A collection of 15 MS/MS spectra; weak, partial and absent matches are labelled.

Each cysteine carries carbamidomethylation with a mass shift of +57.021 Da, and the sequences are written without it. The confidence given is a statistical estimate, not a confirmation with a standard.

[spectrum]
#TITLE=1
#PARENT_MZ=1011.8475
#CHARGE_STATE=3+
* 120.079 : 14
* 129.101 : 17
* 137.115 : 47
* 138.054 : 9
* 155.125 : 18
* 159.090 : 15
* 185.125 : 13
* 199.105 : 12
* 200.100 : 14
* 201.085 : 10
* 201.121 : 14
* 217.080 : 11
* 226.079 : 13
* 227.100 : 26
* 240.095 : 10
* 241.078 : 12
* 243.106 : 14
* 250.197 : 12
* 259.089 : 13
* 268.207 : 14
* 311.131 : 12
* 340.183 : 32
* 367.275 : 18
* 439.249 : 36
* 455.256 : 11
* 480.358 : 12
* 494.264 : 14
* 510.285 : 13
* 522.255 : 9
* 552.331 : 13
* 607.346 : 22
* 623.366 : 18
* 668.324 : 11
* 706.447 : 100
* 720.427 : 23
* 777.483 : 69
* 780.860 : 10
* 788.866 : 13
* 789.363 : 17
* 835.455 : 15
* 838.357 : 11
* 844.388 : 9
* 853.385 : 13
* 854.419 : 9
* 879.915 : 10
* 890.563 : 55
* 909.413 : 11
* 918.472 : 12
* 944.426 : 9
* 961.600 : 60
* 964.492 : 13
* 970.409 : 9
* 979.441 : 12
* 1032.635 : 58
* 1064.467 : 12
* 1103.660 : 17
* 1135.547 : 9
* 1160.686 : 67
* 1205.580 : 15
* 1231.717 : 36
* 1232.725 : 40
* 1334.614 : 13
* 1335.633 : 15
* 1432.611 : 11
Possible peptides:
1. IK[+8.0142]EEVLS[+79.9663]ESEAENQQAGAAALAPEIVIK[+8.0142] [0.65]
2. IK[+8.0142]EEVLSES[+79.9663]EAENQQAGAAALAPEIVIK[+8.0142] [0.35]
The fragments leave the site open.
Interpreted peaks, taking the likeliest candidate:
mz,ion
706.447,y6+
777.483,y7+
1160.686,y12+
961.600,y9+
1032.635,y10+
890.563,y8+
137.115,y1-H2O+
1232.725,y13+ iso1
1231.717,y13+
439.249,int PEIV
340.183,int PEI
227.100,int PE
720.427,b6+
607.346,b5+
367.275,y3+
155.125,y1+
1103.660,y11+
789.363,b14-H3PO4++ iso1
1205.580,b11-H3PO4+
1335.633,b12-H3PO4+ iso1
243.106,int NQ
200.100,int QA
494.264,int K[+8.0142]EEV
268.207,y2+
552.331,y11++
788.866,b14-H3PO4++
185.125,int AL
1334.614,b12-H3PO4+
259.089,int EE
918.472,b8-H3PO4+
250.197,b2+
241.078,int EE-H2O
480.358,y4+
199.105,int PE-CO
217.080,int ES
1432.611,b12+
201.085,int EA

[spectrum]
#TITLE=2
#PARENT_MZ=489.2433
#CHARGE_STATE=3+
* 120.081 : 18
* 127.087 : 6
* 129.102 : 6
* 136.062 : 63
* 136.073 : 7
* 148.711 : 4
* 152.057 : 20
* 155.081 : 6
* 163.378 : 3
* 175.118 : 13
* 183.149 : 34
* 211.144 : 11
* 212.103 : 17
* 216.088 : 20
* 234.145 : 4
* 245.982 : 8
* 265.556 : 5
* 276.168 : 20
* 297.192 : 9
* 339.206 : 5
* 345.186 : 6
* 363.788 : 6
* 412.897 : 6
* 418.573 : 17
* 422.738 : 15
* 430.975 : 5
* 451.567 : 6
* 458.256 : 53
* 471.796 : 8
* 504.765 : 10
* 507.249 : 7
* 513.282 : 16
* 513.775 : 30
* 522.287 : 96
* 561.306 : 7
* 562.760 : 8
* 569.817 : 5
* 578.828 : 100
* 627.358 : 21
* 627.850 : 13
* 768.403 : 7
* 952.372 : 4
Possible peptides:
1. GGPLQALTRES[+79.9663]TR [0.85]
2. GGPLQALT[+79.9663]RESTR [0.05]
The fragments leave the site open.
Interpreted peaks, taking the likeliest candidate:
mz,ion
578.828,y10-H3PO4++
522.287,y9-H3PO4++
458.256,y8-H3PO4++
183.149,int PL-CO
627.358,y11-H3PO4++
276.168,y2+
212.103,b3+
422.738,y7-H3PO4++
627.850,y11-H3PO4++ iso1
175.118,y1+
211.144,int PL
562.760,y9-NH3++
507.249,y8++
155.081,int GP
127.087,int GP-CO
345.186,y3-H3PO4+
339.206,int PLQ

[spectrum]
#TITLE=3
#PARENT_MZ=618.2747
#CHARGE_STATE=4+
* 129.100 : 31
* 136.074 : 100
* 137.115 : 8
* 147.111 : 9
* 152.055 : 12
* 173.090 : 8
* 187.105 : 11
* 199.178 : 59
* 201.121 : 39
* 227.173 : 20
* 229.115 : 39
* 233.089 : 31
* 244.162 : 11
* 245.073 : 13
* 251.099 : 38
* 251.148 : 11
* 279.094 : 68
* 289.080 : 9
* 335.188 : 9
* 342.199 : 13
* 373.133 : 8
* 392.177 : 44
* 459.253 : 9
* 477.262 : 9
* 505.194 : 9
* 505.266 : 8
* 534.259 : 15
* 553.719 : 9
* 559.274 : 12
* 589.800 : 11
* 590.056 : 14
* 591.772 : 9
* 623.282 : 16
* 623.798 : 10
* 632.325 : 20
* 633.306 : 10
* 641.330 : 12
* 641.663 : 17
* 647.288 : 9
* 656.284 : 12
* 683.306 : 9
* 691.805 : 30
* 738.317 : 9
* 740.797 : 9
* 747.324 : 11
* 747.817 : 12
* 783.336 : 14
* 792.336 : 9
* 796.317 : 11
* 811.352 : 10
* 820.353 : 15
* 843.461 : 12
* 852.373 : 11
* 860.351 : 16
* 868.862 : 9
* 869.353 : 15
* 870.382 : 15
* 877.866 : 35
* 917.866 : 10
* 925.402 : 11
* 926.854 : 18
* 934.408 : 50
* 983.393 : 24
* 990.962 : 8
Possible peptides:
1. YDLILDEQAEDS[+79.9663]KSSHSHTSK [0.90]
2. YDLILDEQAEDSKS[+79.9663]SHSHTSK [0.05]
The fragments leave the site open.
Interpreted peaks, taking the likeliest candidate:
mz,ion
136.074,imm(Y)
279.094,b2+
199.178,int LI-CO
934.408,y17-H3PO4++
392.177,b3+
229.115,int DL
201.121,int DL-CO
251.099,a2+
877.866,y16-H3PO4++
129.100,y1-H2O+
691.805,y13-H3PO4++
983.393,y17++
227.173,int LI
926.854,y16++
860.351,y15-H2O++
820.353,y15-H3PO4++
870.382,y8+
869.353,y15++
534.259,y10-H3PO4++
342.199,int DLI
245.073,int DE
656.284,y12-H3PO4++
559.274,y5+
852.373,y8-H2O+
796.317,y14-NH3++
917.866,y16-H2O++
147.111,y1+
477.262,a4+
740.797,y13++
335.188,y3+
591.772,y11-H3PO4++
373.133,int DEQ
990.962,y18-H3PO4++
505.266,b4+

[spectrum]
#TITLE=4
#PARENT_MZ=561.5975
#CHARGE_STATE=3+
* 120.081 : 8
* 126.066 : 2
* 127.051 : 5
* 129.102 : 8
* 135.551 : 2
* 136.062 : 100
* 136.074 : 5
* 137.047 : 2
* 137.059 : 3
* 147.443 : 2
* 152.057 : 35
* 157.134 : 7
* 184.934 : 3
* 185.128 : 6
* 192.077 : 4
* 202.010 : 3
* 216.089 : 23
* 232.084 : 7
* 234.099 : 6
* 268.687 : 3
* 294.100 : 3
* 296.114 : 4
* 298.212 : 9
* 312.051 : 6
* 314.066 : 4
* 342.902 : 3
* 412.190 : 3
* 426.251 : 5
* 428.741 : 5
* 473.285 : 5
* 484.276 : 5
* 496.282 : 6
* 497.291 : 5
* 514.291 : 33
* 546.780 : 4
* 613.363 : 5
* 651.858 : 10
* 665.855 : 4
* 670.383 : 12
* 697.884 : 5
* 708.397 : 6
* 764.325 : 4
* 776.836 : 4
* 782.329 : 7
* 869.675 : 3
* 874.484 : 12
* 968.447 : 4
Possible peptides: unassigned

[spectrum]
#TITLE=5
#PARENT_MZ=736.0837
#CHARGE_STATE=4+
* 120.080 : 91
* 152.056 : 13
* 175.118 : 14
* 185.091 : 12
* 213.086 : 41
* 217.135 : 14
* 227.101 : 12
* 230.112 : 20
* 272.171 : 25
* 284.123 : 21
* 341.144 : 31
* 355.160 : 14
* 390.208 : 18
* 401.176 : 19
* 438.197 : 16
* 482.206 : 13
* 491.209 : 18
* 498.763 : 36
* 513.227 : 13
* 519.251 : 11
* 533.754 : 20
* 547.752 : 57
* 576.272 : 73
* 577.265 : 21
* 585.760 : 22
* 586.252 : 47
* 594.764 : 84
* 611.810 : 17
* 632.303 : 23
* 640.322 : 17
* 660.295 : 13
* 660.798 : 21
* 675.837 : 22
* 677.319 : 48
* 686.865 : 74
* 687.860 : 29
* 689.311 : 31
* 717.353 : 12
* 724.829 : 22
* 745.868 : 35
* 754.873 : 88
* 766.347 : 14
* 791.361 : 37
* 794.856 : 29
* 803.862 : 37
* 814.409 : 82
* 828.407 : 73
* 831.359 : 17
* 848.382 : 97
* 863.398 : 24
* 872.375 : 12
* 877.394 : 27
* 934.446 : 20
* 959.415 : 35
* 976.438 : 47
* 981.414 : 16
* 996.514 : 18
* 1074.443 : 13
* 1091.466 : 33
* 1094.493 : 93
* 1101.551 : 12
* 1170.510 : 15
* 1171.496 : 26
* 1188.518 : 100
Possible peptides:
1. REDS[+79.9663]RGSLIPEGATGFPDQGNTGENTR [0.50]
2. REDSRGS[+79.9663]LIPEGATGFPDQGNTGENTR [0.45]
The fragments leave the site open.
Interpreted peaks, taking the likeliest candidate:
mz,ion
1188.518,y11+
848.382,y8+
1094.493,b9+
120.080,imm(F)
754.873,b15-H3PO4++
594.764,y11++
828.407,b16-H3PO4++
576.272,y5+
547.752,b9++
677.319,y6+
586.252,y11-NH3++
976.438,y9+
213.086,int PD
803.862,b15++
791.361,y7+
498.763,b9-H3PO4++
959.415,y9-NH3+
1091.466,y10+
341.144,int PDQ
689.311,b12++
794.856,b15-H2O++
877.394,b16++
1171.496,y11-NH3+
675.837,b13-H3PO4++
585.760,y11-H2O++
724.829,b13++
660.798,b11++
284.123,int PEG
934.446,b18-H3PO4++
230.112,int GAT
401.176,b3+
390.208,y3+
996.514,b9-H3PO4+
491.209,b8++
611.810,b11-H3PO4++
640.322,b12-H3PO4++
831.359,y8-NH3+
981.414,b8+
1170.510,y11-H2O+
355.160,int PEGA
766.347,b14-H2O++
175.118,y1+
513.227,int PEGATG
482.206,b8-H2O++
660.295,y6-NH3+
1074.443,y10-NH3+
185.091,int PD-CO
227.101,int PE
519.251,y4+

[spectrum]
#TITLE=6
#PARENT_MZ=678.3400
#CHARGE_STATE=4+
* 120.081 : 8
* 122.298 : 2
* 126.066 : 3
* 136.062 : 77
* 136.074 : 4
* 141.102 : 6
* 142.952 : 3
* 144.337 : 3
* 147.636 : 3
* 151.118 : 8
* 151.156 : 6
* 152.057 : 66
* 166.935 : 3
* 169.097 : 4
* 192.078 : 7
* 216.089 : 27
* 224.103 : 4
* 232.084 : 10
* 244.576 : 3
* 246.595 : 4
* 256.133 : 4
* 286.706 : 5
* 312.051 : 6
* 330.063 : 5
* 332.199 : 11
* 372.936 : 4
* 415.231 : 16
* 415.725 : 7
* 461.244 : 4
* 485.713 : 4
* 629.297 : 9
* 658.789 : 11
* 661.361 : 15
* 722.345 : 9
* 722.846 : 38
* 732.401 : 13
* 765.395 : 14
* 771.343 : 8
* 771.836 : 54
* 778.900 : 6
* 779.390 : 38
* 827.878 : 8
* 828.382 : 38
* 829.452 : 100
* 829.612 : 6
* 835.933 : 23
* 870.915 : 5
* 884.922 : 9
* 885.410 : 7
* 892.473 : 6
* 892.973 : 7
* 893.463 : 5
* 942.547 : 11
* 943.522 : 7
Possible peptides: unassigned

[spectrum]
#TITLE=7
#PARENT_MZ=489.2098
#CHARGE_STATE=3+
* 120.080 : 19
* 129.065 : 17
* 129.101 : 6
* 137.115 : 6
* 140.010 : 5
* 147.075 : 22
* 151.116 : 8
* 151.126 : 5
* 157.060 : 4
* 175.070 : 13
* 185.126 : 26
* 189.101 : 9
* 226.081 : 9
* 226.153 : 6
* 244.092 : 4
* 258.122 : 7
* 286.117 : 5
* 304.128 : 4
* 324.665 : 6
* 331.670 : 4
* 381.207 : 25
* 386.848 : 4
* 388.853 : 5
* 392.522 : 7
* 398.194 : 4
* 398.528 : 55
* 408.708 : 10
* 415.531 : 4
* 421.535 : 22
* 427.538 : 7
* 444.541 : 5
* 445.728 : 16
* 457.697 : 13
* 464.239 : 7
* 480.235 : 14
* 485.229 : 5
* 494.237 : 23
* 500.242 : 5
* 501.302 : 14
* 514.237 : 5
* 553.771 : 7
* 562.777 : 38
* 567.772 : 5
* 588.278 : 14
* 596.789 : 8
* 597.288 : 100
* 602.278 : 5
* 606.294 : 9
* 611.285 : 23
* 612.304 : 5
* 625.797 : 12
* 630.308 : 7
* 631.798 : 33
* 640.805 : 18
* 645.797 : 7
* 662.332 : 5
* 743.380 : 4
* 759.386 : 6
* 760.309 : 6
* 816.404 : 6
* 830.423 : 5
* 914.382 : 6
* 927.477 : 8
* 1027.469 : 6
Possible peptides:
1. SSSFS[+79.9663]ELCHR[+10.0083]R[+10.0083] [0.70]
2. SSS[+79.9663]FSELCHR[+10.0083]R[+10.0083] [0.25]
The fragments leave the site open.
Interpreted peaks, taking the likeliest candidate:
mz,ion
597.288,y9-H3PO4++
185.126,y1+
381.207,y5++
147.075,a2+
120.080,imm(F)
640.805,y10-H3PO4++
445.728,y6++
480.235,y7-H3PO4++
175.070,b2+
553.771,y8-H3PO4++
630.308,y4-H2O+
324.665,y4++
244.092,b3-H2O+
157.060,b2-H2O+

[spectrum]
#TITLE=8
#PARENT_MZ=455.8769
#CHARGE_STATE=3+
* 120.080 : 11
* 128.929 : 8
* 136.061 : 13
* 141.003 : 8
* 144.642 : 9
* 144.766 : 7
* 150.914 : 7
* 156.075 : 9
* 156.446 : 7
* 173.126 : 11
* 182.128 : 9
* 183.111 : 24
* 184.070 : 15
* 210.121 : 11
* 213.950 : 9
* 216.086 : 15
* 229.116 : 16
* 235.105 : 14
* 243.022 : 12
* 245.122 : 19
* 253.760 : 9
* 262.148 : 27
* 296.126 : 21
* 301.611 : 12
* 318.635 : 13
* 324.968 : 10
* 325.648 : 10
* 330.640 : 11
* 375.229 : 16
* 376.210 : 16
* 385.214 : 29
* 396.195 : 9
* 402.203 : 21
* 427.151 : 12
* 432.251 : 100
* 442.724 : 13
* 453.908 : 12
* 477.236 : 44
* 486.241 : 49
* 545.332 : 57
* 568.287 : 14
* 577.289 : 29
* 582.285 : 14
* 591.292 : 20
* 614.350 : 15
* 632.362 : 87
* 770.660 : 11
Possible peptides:
1. NS[+79.9663]LSDHSLGISR [0.85]
2. NSLS[+79.9663]DHSLGISR [0.10]
The fragments leave the site open.
Interpreted peaks, taking the likeliest candidate:
mz,ion
432.251,y4+
632.362,y6+
545.332,y5+
486.241,y9++
477.236,y9-H2O++
577.289,y11-H3PO4++
385.214,y7++
262.148,y2+
245.122,y2-NH3+
375.229,y3+
376.210,y7-H2O++
614.350,y6-H2O+
184.070,b2-H3PO4+
442.724,y8++
318.635,b6-H3PO4++
427.151,int SDHS

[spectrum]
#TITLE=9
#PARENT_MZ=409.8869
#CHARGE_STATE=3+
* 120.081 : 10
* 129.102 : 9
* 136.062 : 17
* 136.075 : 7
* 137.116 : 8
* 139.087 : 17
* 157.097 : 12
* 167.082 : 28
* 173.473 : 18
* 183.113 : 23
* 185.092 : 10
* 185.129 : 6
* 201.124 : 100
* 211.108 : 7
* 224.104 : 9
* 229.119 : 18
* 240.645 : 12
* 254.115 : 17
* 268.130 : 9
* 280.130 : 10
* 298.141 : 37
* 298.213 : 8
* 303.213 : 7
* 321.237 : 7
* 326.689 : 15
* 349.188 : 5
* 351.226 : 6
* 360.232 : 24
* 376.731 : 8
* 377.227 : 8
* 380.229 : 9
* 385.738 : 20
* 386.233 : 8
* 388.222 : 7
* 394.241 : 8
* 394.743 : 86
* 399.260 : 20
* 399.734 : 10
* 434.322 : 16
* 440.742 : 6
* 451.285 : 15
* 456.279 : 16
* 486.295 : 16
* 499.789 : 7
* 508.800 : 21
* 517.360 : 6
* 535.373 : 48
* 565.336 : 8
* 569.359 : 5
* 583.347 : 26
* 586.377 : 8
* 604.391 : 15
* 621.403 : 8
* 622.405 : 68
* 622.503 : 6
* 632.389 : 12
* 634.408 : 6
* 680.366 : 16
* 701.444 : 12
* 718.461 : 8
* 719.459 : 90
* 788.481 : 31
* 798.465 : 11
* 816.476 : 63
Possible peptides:
1. IDIS[+79.9663]PSTLR[+10.0083]K[+8.0142] [0.99]
Interpreted peaks:
mz,ion
201.124,a2+
719.459,y6+
394.743,y7-H3PO4++
622.405,y5+
535.373,y4+
788.481,y7-H3PO4+
167.082,int PS-H2O
360.232,y6++
508.800,y9-H3PO4++
229.119,b2+
434.322,y3+
604.391,y5-H2O+
451.285,y8-H3PO4++
701.444,y6-H2O+
157.097,int PS-CO
185.092,int PS
565.336,int PSTLR[+10.0083]
137.116,y1-H2O+
377.227,prec-H3PO4+++
321.237,y2+
211.108,b2-H2O+
351.226,y6-H2O++
517.360,y4-H2O+

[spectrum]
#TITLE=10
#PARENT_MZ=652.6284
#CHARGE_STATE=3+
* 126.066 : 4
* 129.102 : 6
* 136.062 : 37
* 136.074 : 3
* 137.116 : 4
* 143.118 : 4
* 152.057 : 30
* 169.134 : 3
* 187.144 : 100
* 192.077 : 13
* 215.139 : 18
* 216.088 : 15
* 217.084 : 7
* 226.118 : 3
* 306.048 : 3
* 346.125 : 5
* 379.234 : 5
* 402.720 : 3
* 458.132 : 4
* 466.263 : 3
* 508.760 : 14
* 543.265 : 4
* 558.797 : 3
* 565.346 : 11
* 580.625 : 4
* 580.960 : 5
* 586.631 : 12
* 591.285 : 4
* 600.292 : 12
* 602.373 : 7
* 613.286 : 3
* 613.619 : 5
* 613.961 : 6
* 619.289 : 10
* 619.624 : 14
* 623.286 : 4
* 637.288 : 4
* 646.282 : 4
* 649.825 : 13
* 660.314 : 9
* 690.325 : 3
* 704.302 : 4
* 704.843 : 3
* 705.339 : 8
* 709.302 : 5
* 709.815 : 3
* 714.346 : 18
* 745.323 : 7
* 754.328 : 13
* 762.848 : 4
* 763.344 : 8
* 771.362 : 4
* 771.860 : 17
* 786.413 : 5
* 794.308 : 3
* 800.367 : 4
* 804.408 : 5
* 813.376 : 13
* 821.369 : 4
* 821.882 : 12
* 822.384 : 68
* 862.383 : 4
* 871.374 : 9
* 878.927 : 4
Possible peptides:
1. TLTDEVNS[+79.9663]PDSDR[+10.0083]R[+10.0083]DK[+8.0142] [0.99]
Interpreted peaks:
mz,ion
187.144,a2+
822.384,y14-H3PO4++
215.139,b2+
714.346,y12-H3PO4++
771.860,y13-H3PO4++
508.760,y8++
754.328,y12-H2O++
649.825,y11-H3PO4++
600.292,y10-H3PO4++
871.374,y14++
602.373,y4+
217.084,int TD
346.125,int TDE
543.265,y9-H3PO4++
137.116,y1-H2O+
878.927,y15-H3PO4++
402.720,y6++

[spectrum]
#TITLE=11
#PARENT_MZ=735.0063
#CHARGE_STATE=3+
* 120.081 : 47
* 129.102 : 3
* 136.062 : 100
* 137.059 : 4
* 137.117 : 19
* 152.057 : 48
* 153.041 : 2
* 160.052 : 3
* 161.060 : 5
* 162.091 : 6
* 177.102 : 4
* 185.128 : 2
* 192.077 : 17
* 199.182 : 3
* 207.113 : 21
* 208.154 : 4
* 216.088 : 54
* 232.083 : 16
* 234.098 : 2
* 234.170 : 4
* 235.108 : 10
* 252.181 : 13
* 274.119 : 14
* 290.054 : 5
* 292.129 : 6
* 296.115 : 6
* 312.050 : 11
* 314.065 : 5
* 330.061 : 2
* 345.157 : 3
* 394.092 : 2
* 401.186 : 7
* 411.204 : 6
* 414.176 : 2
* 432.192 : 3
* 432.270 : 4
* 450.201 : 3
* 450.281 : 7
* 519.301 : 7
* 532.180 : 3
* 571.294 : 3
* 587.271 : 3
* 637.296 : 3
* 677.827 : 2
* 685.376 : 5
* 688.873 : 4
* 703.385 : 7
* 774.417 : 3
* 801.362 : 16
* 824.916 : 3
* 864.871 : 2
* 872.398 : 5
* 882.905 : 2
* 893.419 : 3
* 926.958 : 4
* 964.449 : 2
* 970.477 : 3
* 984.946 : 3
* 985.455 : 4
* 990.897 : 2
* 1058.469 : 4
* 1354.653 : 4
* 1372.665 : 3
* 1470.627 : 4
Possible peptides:
1. FSGFSAK[+8.0142]PNNSGEAPSS[+79.9663]PTPK[+8.0142] [0.90]
2. FSGFSAK[+8.0142]PNNSGEAPS[+79.9663]SPTPK[+8.0142] [0.05]
The fragments leave the site open.
Interpreted peaks, taking the likeliest candidate:
mz,ion
120.081,imm(F)
207.113,a2+
137.117,y1-H2O+
801.362,y7+
274.119,b3-H2O+
252.181,y2+
235.108,b2+
450.281,y4+
703.385,y7-H3PO4+
519.301,y5-H3PO4+
401.186,y7++
292.129,b3+
872.398,y8+
1058.469,y10+
985.455,y19++ iso1
1470.627,y14+
432.270,y4-H2O+
234.170,y2-H2O+
1372.665,y14-H3PO4+
774.417,y8-H3PO4+
984.946,y19++
882.905,y17++

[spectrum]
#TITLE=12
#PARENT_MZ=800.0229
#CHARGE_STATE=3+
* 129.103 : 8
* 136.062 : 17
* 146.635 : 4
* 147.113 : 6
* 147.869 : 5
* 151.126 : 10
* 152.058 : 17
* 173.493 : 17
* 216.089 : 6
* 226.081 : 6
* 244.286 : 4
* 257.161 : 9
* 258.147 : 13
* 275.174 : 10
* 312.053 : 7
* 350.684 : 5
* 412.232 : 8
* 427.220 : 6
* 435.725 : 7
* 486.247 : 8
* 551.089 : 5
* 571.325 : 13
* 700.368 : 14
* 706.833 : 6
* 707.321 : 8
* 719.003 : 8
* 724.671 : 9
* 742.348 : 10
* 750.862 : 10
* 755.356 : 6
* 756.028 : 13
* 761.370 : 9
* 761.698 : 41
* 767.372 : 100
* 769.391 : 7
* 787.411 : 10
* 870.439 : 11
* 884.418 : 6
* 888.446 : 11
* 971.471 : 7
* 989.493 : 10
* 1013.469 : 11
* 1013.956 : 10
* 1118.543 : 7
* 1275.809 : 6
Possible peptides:
1. RSEVVESTTES[+79.9663]QDKENSHQK [0.90]
2. RSEVVESTT[+79.9663]ESQDKENSHQK [0.05]
The fragments leave the site open.
Interpreted peaks, taking the likeliest candidate:
mz,ion
767.372,prec-H3PO4+++
700.368,b6+
258.147,y2-NH3+
571.325,b5+
1013.469,y17++
870.439,y7+
888.446,b8+
1013.956,y17++ iso1
989.493,b9+
787.411,b7+
275.174,y2+
742.348,y6+
257.161,y2-H2O+
486.247,b9-H2O++
129.103,y1-H2O+
707.321,b12++
412.232,y3+
435.725,y7++
769.391,b7-H2O+
971.471,b9-H2O+
1118.543,b10+
706.833,y12-H3PO4++
427.220,y7-NH3++
147.113,y1+
350.684,b6++

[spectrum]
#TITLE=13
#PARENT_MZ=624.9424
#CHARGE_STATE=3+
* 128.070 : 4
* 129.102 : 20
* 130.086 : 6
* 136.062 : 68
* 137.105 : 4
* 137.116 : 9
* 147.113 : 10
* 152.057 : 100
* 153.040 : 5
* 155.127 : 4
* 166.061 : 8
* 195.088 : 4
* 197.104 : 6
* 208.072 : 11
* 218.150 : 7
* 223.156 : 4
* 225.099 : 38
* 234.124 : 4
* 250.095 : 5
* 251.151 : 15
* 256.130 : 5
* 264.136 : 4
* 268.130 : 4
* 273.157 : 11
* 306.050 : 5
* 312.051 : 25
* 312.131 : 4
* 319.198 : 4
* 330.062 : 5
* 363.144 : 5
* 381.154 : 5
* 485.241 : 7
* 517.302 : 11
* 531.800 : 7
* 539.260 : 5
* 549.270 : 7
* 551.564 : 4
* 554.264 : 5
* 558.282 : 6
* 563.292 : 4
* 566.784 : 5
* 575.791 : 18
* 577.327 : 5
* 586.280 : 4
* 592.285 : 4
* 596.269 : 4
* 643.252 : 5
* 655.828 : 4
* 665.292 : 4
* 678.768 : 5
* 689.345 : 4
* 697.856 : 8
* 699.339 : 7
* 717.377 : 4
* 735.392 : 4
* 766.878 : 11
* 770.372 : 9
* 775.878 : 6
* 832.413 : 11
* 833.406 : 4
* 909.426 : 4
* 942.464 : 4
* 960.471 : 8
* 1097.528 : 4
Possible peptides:
1. SHSS[+79.9663]PSLHQDEAPTTAK [0.95]
Interpreted peaks:
mz,ion
225.099,b2+
129.102,y1-H2O+
517.302,y5+
832.413,y8+
147.113,y1+
697.856,y13++
960.471,y9+
549.270,y10++
218.150,y2+
130.086,y1-NH3+
775.878,y15-H3PO4++
197.104,a2+
643.252,b11++
381.154,b4-H3PO4+
678.768,b12++
312.131,b3+
1097.528,y10+
563.292,int PSLHQ
833.406,y8+ iso1
942.464,y9-H2O+
689.345,y13-NH3++
717.377,y7+
319.198,y3+
592.285,prec-H3PO4+++

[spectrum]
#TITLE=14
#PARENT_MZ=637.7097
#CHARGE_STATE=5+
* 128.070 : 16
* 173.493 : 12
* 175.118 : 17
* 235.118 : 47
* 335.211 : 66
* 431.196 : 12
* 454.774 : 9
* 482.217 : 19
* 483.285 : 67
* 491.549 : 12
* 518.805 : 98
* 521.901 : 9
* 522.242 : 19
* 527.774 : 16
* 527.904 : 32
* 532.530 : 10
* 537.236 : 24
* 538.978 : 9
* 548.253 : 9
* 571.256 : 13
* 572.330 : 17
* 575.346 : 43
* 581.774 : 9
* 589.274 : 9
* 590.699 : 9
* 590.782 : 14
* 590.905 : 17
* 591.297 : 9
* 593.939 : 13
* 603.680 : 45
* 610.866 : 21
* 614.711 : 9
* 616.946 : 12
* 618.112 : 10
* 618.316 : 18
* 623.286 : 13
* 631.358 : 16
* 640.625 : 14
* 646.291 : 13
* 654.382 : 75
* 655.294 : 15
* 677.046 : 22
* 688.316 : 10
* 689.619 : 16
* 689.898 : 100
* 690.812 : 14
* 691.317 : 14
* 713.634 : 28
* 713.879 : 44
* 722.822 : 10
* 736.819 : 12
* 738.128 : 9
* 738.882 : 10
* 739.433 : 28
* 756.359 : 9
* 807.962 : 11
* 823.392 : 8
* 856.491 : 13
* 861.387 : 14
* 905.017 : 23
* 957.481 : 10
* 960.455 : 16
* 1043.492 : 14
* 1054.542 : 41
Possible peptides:
1. HPPEQTNGVHT[+79.9663]PPHVASALAGAVS[+79.9663]PGALRR [0.98]
Interpreted peaks:
mz,ion
689.898,y15-H3PO4++
518.805,y11-H3PO4++
654.382,y14-H3PO4++
483.285,y10-H3PO4++
335.211,y6++
235.118,b2+
575.346,y12-H3PO4++
739.433,y16-H3PO4++
537.236,b14+++
905.017,y19-H3PO4++
610.866,y13-H3PO4++
618.316,prec-H3PO4^5 iso1
175.118,y1+
960.455,b9+
590.782,b11-H3PO4++
861.387,b8+
593.939,b16+++
856.491,y18-H3PO4++
571.256,b5-H2O+
736.819,b13++
431.196,b8++
491.549,b13+++
807.962,y17-H3PO4++
618.112,prec-H3PO4^5
738.882,y15++
454.774,y9-H3PO4++
589.274,b5+
756.359,b14-H3PO4++

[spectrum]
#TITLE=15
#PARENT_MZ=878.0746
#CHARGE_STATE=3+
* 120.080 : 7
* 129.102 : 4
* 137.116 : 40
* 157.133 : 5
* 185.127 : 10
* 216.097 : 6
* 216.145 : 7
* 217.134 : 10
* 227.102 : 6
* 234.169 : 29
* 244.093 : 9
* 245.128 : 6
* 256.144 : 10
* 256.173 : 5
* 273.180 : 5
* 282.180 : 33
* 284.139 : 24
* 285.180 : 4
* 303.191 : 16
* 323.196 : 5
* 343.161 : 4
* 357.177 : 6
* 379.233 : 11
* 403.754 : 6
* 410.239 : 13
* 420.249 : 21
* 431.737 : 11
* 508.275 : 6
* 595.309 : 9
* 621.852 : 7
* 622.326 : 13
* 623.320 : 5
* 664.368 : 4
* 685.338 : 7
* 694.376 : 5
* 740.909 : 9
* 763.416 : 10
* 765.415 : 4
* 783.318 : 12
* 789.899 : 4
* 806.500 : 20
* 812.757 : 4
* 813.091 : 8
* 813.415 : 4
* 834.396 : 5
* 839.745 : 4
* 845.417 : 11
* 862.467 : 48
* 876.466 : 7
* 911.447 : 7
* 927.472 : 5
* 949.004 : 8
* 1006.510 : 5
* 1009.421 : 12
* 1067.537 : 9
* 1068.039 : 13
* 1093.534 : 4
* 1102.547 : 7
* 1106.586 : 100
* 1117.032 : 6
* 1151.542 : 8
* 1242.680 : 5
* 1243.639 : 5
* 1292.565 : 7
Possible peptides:
1. K[+8.0142]PS[+79.9663]PSES[+79.9663]PEPWK[+8.0142]PFPAVSPEPR[+10.0083] [0.80]
2. K[+8.0142]PS[+79.9663]PS[+79.9663]ESPEPWK[+8.0142]PFPAVSPEPR[+10.0083] [0.15]
The fragments leave the site open.
Interpreted peaks, taking the likeliest candidate:
mz,ion
1106.586,y10+
862.467,y8+
282.180,y2+
234.169,b2+
284.139,int PW
420.249,int PWK[+8.0142]
303.191,b3-H3PO4+
1068.039,y19-H3PO4++ iso1
1009.421,b9-H3PO4+
783.318,b7-H3PO4+
431.737,y8++
845.417,prec-H3PO4+++
256.144,int PW-CO
763.416,y13++
185.127,y1+
217.134,int PF-CO
1067.537,y19-H3PO4++
595.309,y5+
120.080,imm(F)
621.852,y11++
876.466,y15++
245.128,int PF
227.102,int PE
508.275,y4+
323.196,int WK[+8.0142]
694.376,y6+
765.415,y7+
664.368,int PWK[+8.0142]PF

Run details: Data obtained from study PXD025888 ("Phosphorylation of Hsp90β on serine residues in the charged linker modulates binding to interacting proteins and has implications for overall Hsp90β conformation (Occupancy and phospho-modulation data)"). Organism(s): Homo sapiens. Run on Orbitrap Fusion.